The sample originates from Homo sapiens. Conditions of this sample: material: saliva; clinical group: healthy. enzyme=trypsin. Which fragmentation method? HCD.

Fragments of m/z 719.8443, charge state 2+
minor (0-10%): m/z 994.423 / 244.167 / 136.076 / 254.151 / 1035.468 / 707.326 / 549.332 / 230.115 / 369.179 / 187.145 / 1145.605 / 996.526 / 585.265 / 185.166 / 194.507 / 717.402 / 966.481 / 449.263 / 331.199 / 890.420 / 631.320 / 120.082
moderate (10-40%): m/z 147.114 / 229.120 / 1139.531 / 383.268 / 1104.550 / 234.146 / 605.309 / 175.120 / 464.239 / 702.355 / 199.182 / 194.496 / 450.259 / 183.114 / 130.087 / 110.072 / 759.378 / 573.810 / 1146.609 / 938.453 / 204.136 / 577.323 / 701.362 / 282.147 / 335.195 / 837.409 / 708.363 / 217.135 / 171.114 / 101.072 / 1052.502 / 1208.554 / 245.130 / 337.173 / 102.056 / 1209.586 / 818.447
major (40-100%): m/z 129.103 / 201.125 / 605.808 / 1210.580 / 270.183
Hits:
1. EVASNTEMIQ(deam)TSK [very high, 99%]
Mods: deamidation on Q10; Error: +5.8 ppm; Species: Homo sapiens; Precursor neutral mass: 1437.674 Da
Labelled peaks: 129.10 = y1-H2O+, 201.13 = a2+, 1210.58 = y11+, 147.11 = y1+, 229.12 = b2+, 1139.53 = y10+, 234.15 = y2+, 464.24 = y4+, 130.09 = y1-NH3+, 938.45 = y8+, 577.32 = y5+, 282.15 = b3-H2O+, 335.20 = y3+, 837.41 = y7+, 708.36 = y6+, 1052.50 = y9+, 102.06 = a1+, 1035.47 = y9-NH3+, 369.18 = b4-H2O+